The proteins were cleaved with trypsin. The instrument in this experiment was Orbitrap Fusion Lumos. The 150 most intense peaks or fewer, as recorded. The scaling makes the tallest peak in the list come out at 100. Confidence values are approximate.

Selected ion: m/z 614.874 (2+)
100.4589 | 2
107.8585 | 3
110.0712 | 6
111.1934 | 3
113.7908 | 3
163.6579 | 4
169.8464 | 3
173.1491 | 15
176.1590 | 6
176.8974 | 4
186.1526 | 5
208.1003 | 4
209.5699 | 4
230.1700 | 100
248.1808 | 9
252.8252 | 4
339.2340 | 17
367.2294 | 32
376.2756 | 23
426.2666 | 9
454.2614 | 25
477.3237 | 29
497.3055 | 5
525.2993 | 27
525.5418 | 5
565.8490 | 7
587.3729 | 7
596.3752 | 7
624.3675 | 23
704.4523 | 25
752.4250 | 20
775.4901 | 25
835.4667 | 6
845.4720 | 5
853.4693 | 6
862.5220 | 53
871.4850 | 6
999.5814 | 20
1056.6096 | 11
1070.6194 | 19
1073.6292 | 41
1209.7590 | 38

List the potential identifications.
(tmt)-HSAVQTK(tmt)
Est. probability: 99%

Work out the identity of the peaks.
230.17 tag ion, 862.52 y6+, 367.23 b1+, 477.32 y2+, 525.30 b3+, 775.49 y5+, 704.45 y4+, 454.26 b2+, 624.37 b4+, 376.28 y1+, 752.43 b5+, 339.23 a1+, 426.27 a2+, 596.38 a4+, 587.37 y3-H2O+, 835.47 b6-H2O+, 110.07 immonium H, 853.47 b6+, 497.31 a3+

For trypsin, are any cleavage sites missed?
Missed sites: 0.

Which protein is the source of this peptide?
protein-tyrosine-phosphatase (PTPN12, A0A8C0SYP1), residues 274 to 280.